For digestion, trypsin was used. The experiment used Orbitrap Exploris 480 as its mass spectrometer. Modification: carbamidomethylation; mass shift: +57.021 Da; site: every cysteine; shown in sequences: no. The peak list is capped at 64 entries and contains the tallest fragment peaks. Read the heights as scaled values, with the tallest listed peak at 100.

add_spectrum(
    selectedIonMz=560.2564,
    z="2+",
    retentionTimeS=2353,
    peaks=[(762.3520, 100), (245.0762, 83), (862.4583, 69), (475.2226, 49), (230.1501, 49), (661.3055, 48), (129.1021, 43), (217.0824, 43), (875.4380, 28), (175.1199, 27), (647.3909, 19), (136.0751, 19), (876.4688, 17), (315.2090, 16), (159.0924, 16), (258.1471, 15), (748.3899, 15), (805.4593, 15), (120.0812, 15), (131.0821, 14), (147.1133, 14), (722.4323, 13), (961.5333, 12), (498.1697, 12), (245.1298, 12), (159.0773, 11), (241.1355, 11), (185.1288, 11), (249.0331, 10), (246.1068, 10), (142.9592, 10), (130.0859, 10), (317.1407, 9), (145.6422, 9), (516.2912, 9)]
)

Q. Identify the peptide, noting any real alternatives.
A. DEITWGNER - confident, 99%

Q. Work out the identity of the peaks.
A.
| m/z | ion |
|---|---|
| 762.3520 | y6+ |
| 245.0762 | b2+ |
| 475.2226 | y4+ |
| 661.3055 | y5+ |
| 217.0824 | a2+ |
| 875.4380 | y7+ |
| 175.1199 | y1+ |
| 159.0924 | imm. W |

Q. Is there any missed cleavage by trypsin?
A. No missed sites.